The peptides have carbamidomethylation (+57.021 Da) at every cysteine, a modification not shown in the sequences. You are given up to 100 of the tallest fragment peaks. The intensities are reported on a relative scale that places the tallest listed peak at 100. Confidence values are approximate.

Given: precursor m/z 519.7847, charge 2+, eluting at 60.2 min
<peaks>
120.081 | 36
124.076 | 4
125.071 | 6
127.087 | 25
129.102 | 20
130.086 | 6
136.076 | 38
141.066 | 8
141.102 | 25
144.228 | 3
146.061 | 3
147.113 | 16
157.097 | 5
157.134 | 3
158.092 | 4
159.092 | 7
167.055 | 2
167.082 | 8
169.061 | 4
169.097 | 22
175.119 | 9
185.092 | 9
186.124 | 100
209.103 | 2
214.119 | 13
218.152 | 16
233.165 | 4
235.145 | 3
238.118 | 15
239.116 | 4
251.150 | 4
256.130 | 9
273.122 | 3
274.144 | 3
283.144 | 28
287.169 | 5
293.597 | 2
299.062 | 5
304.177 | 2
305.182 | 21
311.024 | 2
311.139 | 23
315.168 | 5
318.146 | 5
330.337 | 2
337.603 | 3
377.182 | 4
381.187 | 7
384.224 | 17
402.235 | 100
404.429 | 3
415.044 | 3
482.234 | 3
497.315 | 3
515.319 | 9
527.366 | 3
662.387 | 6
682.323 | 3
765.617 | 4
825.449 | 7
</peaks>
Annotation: y1 at 147.11; y2 at 218.15; y3 at 305.18; y4 at 402.24; y5 at 515.32; y6 at 662.39; y7 at 825.45; b2 at 214.12; b3 at 377.18; y1-H2O at 129.10; y1-NH3 at 130.09; y3-H2O at 287.17; y4-H2O at 384.22; a2 at 186.12; internal PS-CO at 157.10; internal PS-H2O at 167.08; internal PS at 185.09; internal PSA-H2O at 238.12; internal PSA at 256.13; internal YF-CO at 283.14; internal YF at 311.14; F immonium at 120.08; Y immonium at 136.08
Top hit: NVYFIPSAK
Reliability: near certain
Modified residues: none | Formula: C50H75N11O13 | Precursor error: +0.3 ppm | Cleavages seen: 7 of 8 | Protein match: tRNA U34 carboxymethyltransferase (cmoB, B4ETP0) | Residues: 249-257 | Organism: Proteus mirabilis | Residues whose order the peaks leave open: N1-V2

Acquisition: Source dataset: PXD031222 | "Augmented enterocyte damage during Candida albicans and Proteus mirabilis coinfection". Species in the dataset: Candida albicans and Proteus mirabilis HI4320. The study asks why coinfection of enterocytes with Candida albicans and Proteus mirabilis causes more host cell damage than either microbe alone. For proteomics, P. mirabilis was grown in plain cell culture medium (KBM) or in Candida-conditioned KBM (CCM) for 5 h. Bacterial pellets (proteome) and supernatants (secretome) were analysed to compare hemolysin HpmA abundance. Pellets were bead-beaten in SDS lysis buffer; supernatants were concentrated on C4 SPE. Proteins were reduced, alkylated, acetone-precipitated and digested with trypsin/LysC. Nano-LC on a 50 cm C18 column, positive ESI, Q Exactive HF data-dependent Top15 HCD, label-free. Sample conditions: strain: HI4320; medium: KBM cell culture medium; treatment: none (unconditioned medium); time: 5 h. Protease used: trypsin. Data were collected on Q Exactive HF.